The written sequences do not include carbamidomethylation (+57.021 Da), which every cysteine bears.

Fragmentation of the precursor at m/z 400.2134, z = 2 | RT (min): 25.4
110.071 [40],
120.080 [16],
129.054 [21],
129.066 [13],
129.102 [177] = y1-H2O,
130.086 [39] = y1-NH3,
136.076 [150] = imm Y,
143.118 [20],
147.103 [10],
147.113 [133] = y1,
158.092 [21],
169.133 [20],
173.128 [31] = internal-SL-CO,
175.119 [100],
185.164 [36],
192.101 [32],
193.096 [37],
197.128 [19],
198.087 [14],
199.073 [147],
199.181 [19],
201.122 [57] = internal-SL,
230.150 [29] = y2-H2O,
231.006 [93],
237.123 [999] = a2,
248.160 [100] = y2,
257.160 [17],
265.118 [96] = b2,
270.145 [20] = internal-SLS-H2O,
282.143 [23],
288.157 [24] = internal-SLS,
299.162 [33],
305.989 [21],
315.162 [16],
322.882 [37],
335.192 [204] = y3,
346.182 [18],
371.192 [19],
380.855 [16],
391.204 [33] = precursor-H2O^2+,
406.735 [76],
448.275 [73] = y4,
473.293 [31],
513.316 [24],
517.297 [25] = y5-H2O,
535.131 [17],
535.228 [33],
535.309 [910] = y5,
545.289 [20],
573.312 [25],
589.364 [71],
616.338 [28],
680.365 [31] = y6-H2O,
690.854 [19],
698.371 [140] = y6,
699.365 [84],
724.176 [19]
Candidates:
- TYSLSTK (almost certain, 99%)
Modified residues: none
Share of listed intensity explained: 71%
Organism: Homo sapiens
Neutral mass: 798.412 Da
Stretches of unproven order: none

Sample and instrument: The sample analysed here came from Homo sapiens. Fragmentation mode: HCD.